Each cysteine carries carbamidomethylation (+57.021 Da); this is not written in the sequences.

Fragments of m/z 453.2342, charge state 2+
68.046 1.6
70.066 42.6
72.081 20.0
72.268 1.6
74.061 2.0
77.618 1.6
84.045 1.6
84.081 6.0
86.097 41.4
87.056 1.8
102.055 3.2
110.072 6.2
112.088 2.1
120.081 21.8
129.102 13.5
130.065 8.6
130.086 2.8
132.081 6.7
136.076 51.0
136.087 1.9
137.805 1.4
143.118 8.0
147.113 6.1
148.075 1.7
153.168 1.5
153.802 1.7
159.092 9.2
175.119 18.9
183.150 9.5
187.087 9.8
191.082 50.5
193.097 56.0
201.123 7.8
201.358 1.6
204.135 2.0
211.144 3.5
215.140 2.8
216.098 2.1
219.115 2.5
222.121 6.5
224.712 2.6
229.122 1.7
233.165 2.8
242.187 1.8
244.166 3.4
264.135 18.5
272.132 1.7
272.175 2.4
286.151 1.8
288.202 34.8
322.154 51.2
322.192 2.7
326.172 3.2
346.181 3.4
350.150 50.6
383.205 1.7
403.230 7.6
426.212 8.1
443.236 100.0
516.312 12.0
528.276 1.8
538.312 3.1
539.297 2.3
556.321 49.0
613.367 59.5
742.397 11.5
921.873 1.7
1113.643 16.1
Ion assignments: 175.119 y1 +R; 346.181 y3 +GN; 443.236 y4 +P; 222.121 y4++; 556.321 y5 +L; 742.397 y6 +W; 350.150 b2 +YW; 272.132 y2-NH3; 426.212 y4-NH3; 539.297 y5-NH3; 322.154 a2; 183.150 internal-LP-CO; 211.144 internal-LP; 70.066 immonium P; 86.097 immonium L/I; 87.056 immonium N; 112.088 immonium R-NH3; 136.076 immonium Y; 159.092 immonium W
Match: YWLPGNR (confident)
Elemental formula: C43H60N12O10
Calculated mass: 904.4555 Da
Matched intensity: 52%
Cleavages seen: 5 of 6
Protein: CREG-like beta-barrel domain-containing protein (BJF96_g3752, A0A444S400)
Position in protein: 268-274
Taxon: Verticillium dahliae
Measured neutral mass: 904.454 Da

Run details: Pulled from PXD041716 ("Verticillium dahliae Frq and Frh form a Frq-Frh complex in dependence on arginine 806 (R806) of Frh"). Sample species: Verticillium dahliae JR2. Sample conditions: strain: JR2; material: mycelium; medium: simulated xylem medium; time: 2 days; extract: GFP pull-down eluate. The peptides come from proteins digested with trypsin. The spectra were recorded on Q Exactive HF. These are deconvoluted peaks, so an ion of higher charge, the precursor included, can appear at its 1+ m/z.